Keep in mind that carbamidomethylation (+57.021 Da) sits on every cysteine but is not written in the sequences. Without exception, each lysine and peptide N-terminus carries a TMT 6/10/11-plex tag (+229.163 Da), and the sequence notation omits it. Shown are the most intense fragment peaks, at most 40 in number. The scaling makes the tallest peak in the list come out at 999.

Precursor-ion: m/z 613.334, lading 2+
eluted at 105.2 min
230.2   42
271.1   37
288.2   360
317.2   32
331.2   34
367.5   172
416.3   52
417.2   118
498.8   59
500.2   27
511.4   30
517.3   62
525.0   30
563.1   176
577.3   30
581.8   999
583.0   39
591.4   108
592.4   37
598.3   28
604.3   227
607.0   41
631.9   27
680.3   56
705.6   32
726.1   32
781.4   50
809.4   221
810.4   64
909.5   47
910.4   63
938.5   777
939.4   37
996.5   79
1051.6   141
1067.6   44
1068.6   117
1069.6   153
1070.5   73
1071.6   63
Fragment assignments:
288.2: y2 +LR
417.2: y3 +E
909.5: y7
317.2: b1 +S
416.3: b2 +V
517.3: b3 +T
680.3: b4 +Y
809.4: b5 +E
938.5: b6 +E
1051.6: b7 +L
271.1: y2-NH3
781.4: a5
910.4: a6
604.3: precursor-H2O^2+
939.4: b6 M+1
Call: SVTYEELR, 0.99
Mods: only the fixed ones
Formula: C51[13C]4H89N12[15N]O18
Calculated mass: 1224.6553 Da
Cleavages seen: 7 of 7
Organism: Rattus norvegicus
Order not fixed by the main ion series: none

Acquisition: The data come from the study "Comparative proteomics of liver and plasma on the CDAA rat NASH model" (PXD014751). This sample is of Rattus norvegicus origin. The sample: strain: Han Wistar (RjHan:WI); time: 12 weeks on diet; diet: CDAA and CSAA animals mixed in one TMT plex. Digestion protease: trypsin. Instrument and fragmentation method: Orbitrap Fusion Lumos, CID. MS2 resolution: low (0.5 m/z tolerance).